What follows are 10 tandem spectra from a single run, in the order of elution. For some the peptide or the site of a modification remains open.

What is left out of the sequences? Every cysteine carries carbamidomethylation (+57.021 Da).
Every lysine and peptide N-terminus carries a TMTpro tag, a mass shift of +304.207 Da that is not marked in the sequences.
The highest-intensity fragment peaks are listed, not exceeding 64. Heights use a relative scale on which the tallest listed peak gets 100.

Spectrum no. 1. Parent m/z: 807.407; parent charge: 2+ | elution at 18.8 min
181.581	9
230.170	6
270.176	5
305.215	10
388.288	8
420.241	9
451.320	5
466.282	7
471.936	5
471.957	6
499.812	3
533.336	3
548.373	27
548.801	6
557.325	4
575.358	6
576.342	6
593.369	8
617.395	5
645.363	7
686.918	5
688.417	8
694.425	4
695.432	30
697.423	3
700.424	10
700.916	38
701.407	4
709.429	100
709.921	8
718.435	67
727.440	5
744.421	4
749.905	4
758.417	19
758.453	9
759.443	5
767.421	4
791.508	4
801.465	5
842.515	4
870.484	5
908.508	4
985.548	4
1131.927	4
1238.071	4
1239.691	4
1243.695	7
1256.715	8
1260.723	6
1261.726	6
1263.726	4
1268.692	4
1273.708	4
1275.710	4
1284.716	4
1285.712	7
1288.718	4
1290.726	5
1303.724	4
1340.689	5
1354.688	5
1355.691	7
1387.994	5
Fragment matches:
451.320: y1
548.373: y2
420.241: b1
576.342: b2
617.395: y3-H3PO4
548.801: y6-H3PO4^2+
645.363: b3-H3PO4
801.465: b4-H3PO4
758.417: precursor-H3PO4^2+
305.215: intact tag
Likeliest peptide: DRS[Phospho]RS[Phospho]PK
Match confidence: 90%

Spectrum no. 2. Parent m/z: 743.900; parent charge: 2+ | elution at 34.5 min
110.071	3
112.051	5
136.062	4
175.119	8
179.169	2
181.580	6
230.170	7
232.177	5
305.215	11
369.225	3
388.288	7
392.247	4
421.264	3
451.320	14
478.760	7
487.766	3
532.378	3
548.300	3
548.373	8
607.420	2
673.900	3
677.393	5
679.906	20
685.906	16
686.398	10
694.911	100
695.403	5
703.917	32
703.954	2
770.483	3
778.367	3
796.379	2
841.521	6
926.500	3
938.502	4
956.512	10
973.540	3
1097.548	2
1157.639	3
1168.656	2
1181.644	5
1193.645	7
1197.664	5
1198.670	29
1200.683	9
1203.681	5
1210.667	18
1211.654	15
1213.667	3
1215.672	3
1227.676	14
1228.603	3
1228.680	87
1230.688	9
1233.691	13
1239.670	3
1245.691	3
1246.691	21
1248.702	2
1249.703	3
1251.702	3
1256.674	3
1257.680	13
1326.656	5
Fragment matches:
451.320: y1
607.420: y2
770.483: y3
841.521: y4
421.264: y4^2+
392.247: b1
548.300: b3-H3PO4
938.502: b6-H3PO4
694.911: precursor-H3PO4^2+
305.215: intact tag
Likeliest peptide: SS[Phospho]SAYRK
Match confidence: 55%
Other possibilities: SSS[Phospho]AYRK (confidence 45%)

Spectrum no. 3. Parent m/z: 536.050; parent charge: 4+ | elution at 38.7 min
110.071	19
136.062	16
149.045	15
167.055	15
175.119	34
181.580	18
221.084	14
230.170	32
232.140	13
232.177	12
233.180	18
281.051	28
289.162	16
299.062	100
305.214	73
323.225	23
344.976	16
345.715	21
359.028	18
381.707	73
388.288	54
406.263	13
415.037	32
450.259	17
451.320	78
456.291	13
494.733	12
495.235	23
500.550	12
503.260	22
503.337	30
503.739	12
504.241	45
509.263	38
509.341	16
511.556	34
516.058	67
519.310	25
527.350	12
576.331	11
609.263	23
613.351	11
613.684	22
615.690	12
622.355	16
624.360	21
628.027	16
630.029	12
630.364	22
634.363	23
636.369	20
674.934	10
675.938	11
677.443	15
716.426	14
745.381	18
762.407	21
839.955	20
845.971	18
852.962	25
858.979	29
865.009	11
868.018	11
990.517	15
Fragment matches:
451.320: y1
762.407: b4
381.707: b4^2+
990.517: b6
527.350: y4-H3PO4^2+
745.381: b4-NH3
511.556: precursor-H3PO4^4+
305.214: intact tag
Likeliest peptide: RGEDVETS[Phospho]KK
Match confidence: 50%
Other possibilities: RGEDVET[Phospho]SKK (confidence 35%)

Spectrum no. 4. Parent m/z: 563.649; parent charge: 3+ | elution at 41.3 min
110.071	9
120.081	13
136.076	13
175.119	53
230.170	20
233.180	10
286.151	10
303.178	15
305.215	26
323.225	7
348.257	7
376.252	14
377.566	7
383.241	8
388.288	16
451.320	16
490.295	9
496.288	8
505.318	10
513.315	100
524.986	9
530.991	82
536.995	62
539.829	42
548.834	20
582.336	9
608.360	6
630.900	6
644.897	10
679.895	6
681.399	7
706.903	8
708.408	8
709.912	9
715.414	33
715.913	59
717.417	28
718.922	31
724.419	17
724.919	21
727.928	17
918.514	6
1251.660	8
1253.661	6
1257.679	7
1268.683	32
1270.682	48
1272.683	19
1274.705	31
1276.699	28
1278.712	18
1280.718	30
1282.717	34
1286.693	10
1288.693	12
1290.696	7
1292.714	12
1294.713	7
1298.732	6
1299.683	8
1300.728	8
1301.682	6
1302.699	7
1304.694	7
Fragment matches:
175.119: y1
303.178: y2
513.315: y4
376.252: b1
490.295: b2
505.318: b4^2+
286.151: y2-NH3
496.288: y4-NH3
582.336: y5-H3PO4
608.360: y8-H3PO4^2+
539.829: b5-H3PO4^2+
644.897: b7-H3PO4^2+
348.257: a1
530.991: precursor-H3PO4^3+
305.215: intact tag
Likeliest peptide: ANSKS[Phospho]PLQR
Match confidence: 99%

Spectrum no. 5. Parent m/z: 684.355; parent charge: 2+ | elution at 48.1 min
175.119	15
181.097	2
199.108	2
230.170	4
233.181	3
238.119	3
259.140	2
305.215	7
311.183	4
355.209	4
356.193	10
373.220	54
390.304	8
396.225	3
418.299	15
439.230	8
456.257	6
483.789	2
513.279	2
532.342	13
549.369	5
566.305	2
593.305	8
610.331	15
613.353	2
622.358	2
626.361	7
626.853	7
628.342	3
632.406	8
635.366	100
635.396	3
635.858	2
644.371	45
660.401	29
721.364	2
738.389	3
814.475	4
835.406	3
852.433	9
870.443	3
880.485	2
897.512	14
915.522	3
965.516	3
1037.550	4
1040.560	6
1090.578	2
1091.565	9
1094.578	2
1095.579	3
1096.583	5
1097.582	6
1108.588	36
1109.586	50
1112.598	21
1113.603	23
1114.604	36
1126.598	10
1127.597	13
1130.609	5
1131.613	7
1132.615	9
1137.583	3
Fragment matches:
175.119: y1
373.220: y3
418.299: b1
532.342: b2
660.401: b3
814.475: b5
259.140: y2-NH3
355.209: y3-H2O
356.193: y3-NH3
456.257: y4-H3PO4
513.279: y5-H3PO4
610.331: y6-H3PO4
738.389: y7-H3PO4
852.433: y8-H3PO4
897.512: b6-H3PO4
390.304: a1
632.406: a3
635.366: precursor-H3PO4^2+
181.097: internal PT-H2O
199.108: internal PT
305.215: intact tag
Likeliest peptide: LNQPGT[Phospho]PTR
Match confidence: 99%

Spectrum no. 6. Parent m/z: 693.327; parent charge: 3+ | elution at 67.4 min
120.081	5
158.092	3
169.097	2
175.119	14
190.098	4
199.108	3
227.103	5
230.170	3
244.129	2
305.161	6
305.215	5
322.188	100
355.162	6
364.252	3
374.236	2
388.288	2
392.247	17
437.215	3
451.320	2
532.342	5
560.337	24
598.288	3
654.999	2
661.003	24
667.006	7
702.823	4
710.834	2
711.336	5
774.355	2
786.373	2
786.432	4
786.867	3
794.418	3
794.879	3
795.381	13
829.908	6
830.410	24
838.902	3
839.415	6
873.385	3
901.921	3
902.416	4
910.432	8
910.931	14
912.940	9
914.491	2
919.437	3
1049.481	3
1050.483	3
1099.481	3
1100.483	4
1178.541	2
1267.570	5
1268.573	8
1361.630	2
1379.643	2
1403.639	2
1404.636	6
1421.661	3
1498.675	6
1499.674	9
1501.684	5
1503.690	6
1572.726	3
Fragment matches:
175.119: y1
322.188: y2
437.215: y3
392.247: b1
560.337: b3
786.432: b5
914.491: b6
158.092: y1-NH3
305.161: y2-NH3
919.437: y7-H3PO4
710.834: y11-H3PO4^2+
794.879: y13-H3PO4^2+
829.908: b12-H3PO4^2+
364.252: a1
532.342: a3
169.097: internal PA
199.108: internal PE-CO
227.103: internal PE
355.162: internal PEQ
120.081: imm. F
305.215: intact tag
Likeliest peptide: SPAPEQFQS[Phospho]REDFR
Match confidence: 99%

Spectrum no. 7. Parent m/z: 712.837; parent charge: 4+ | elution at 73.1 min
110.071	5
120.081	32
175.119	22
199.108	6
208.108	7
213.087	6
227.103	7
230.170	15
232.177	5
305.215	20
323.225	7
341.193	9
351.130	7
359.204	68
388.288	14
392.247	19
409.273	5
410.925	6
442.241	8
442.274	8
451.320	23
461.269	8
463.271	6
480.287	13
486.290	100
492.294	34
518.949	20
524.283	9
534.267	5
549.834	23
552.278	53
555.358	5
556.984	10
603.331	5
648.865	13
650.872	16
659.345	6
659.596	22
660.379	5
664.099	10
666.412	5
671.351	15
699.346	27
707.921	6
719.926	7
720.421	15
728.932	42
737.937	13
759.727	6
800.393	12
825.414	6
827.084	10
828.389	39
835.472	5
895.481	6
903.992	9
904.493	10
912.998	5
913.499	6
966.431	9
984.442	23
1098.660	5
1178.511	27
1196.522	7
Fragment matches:
175.119: y1
359.204: y3
518.949: y10^3+
392.247: b1
552.278: b2
699.346: b3
828.389: b4
341.193: y3-H2O
442.241: y4-H3PO4
728.932: y10-H3PO4^2+
534.267: b2-H2O
984.442: b6-H3PO4
1196.522: b8-H3PO4
524.283: a2
671.351: a3
800.393: a4
199.108: internal PE-CO
213.087: internal PD
227.103: internal PE
120.081: imm. F
305.215: intact tag
Likeliest peptide: SCFESS[Phospho]PDPELKSRT[Phospho]PSR
Match confidence: 80%
Other possibilities: SCFES[Phospho]SPDPELKSRT[Phospho]PSR (confidence 10%)

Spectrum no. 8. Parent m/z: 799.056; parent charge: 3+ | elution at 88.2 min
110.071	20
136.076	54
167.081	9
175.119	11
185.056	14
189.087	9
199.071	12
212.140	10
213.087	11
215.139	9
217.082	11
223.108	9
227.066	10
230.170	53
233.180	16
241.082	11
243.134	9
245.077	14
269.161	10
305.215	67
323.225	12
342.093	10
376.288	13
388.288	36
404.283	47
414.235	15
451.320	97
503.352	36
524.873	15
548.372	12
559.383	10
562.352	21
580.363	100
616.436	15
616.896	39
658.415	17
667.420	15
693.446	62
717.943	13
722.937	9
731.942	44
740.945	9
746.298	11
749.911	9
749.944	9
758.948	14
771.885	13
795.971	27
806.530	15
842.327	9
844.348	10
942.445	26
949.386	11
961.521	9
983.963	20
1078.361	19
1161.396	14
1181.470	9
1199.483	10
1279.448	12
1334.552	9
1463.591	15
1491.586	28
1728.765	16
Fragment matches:
404.283: b1
503.352: b2
616.436: b3
524.873: b4^2+
245.077: y2-NH3
559.383: b5-H3PO4^2+
616.896: b6-H3PO4^2+
667.420: b7-H3PO4^2+
731.942: b8-H3PO4^2+
795.971: b9-H3PO4^2+
961.521: b12-H3PO4^2+
376.288: a1
305.215: intact tag
Likeliest peptide: VVLKS[Phospho]DTEQSEDNNE
Match confidence: 98%

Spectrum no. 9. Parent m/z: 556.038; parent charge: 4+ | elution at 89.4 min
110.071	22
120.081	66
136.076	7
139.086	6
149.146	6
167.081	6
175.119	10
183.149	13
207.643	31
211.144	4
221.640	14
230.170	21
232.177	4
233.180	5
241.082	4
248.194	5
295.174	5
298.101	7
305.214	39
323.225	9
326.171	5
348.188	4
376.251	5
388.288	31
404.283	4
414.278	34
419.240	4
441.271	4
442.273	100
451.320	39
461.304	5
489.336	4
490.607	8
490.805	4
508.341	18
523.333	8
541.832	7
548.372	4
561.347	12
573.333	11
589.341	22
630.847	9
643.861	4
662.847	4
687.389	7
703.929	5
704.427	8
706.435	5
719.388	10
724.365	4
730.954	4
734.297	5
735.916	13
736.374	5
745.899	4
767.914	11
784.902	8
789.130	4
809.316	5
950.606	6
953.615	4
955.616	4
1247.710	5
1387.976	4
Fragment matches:
451.320: y1
508.341: y2
442.273: b1
221.640: b1^2+
589.341: b2
295.174: b2^2+
662.847: y9-H3PO4^2+
719.388: y10-H3PO4^2+
767.914: y11-H3PO4^2+
414.278: a1
561.347: a2
183.149: internal PL-CO
211.144: internal PL
326.171: internal PLD
110.071: imm. H
120.081: imm. F
305.214: intact tag
Likeliest peptide: HFPLDLRTS[Phospho]M[Oxidation]DGK
Match confidence: 55%
Other possibilities: HFPLDLRT[Phospho]SM[Oxidation]DGK (confidence 40%)

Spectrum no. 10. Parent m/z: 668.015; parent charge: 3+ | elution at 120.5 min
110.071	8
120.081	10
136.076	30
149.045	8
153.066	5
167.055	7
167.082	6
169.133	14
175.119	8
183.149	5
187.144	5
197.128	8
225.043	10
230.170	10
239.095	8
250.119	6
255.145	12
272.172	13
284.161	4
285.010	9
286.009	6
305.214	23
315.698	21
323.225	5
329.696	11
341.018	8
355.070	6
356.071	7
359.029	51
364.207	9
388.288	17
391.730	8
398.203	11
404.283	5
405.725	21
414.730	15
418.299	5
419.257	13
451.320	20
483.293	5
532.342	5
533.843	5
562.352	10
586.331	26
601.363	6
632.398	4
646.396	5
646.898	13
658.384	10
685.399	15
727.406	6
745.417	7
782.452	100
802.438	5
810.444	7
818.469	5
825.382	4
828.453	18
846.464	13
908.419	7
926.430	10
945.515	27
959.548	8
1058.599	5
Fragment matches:
175.119: y1
272.172: y2
586.331: y5
685.399: y6
782.452: y7
391.730: y7^2+
945.515: y8
1058.599: y9
419.257: b1
532.342: b2
255.145: y2-NH3
601.363: b3-H3PO4
658.384: b4-H3PO4
745.417: b5-H3PO4
825.382: b5-H2O
846.464: b6-H3PO4
926.430: b6-H2O
959.548: b7-H3PO4
169.133: internal PV-CO
197.128: internal PV
284.161: internal PVS
398.203: internal PVSN
136.076: imm. Y
305.214: intact tag
Likeliest peptide: NLS[Phospho]GSTLYPVSNIPR
Match confidence: 98%

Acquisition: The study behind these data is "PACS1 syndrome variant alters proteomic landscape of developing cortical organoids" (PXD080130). The analysed material came from Homo sapiens. Conditions of this sample: material: cortical organoids. Proteins were cut into peptides with trypsin. Fragmentation by HCD; spectra measured on Orbitrap Fusion Lumos.